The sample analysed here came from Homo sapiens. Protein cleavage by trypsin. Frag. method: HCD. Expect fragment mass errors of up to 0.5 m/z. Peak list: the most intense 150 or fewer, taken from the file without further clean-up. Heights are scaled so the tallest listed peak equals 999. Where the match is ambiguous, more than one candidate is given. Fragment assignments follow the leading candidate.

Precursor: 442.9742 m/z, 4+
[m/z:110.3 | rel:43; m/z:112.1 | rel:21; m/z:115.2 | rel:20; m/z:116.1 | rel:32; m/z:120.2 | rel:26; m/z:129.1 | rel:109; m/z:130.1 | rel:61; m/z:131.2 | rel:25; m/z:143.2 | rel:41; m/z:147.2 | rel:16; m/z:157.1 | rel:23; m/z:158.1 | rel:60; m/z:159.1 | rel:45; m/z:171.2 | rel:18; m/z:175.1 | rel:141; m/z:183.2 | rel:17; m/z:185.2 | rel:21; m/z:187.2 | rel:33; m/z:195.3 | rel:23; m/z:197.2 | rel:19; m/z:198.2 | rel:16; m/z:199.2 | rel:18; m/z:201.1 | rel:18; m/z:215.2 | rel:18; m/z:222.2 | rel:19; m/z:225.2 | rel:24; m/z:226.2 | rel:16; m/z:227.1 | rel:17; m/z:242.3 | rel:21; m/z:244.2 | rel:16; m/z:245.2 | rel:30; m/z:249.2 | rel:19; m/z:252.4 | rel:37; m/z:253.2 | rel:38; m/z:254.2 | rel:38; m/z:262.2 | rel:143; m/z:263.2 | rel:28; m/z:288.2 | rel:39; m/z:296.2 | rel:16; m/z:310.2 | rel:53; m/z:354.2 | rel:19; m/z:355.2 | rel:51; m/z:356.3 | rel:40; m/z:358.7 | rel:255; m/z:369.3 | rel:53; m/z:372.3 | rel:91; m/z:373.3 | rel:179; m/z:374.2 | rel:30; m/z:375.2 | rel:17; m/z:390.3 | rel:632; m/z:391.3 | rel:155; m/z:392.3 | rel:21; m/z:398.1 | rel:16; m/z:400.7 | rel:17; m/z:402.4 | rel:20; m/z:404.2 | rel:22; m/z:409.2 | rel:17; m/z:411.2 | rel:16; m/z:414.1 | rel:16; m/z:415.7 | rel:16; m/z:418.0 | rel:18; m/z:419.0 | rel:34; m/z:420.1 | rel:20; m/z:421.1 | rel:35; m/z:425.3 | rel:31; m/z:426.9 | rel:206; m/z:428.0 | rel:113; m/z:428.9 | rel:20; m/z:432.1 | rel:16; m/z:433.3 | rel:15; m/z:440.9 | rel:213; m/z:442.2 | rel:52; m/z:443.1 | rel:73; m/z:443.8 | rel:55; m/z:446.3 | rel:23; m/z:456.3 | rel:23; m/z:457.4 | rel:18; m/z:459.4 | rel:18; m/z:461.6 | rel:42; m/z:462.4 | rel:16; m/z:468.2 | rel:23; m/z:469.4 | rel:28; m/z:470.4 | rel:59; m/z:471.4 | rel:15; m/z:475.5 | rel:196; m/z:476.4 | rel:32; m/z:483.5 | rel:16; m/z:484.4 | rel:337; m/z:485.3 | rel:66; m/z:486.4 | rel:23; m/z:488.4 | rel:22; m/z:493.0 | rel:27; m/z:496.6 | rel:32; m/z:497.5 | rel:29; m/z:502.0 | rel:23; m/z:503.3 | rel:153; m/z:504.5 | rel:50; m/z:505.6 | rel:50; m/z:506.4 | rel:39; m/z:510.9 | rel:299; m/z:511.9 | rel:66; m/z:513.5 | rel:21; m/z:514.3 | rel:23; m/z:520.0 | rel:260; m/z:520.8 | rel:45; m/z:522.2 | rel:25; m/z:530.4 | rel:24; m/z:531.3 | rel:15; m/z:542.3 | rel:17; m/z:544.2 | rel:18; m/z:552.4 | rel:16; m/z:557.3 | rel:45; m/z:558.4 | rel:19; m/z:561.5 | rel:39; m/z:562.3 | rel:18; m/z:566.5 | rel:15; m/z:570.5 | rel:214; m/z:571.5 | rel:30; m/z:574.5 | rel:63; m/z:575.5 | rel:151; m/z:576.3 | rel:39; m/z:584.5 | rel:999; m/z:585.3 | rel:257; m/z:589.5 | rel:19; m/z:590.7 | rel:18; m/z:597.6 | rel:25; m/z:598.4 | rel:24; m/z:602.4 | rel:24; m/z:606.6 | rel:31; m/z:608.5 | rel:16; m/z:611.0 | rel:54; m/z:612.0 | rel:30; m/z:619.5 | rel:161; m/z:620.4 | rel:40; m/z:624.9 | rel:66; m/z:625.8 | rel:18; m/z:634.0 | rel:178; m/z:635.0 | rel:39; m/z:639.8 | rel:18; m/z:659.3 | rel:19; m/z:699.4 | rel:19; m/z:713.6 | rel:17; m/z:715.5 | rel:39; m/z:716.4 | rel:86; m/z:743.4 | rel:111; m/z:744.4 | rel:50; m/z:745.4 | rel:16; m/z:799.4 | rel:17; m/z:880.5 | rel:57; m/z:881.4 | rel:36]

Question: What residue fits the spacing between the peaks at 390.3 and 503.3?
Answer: Gap: 113.0 | Match: leucine or isoleucine (L/I) | Residue mass: 113.1

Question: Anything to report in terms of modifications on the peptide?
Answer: No modification to report.

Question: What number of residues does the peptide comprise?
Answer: The peptide has 15 residues.

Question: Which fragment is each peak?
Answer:
175.1  y1
262.2  y2
390.3  y3
503.3  y4
602.4  y5
369.3  b3
456.3  b4
557.3  b5
743.4  b6
880.5  b7
440.9  b7(2+)
484.4  b8(2+)
520.0  b9(2+)
584.5  b10(2+)
634.0  b11(2+)
373.3  y3-17
475.5  b8-18(2+)
510.9  b9-18(2+)
575.5  b10-18(2+)
129.1  a1
372.3  y3-18 or b6(2+)
374.2  y3-17 13C
391.3  y3 13C
504.5  y4 13C
558.4  b5 13C
744.4  b6 13C
881.4  b7 13C

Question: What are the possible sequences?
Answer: RPDSTWHSAEVIQSR (99%)

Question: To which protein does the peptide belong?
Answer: Histone acetyltransferase KAT8 (KAT8, Q9H7Z6), residues 65 to 79.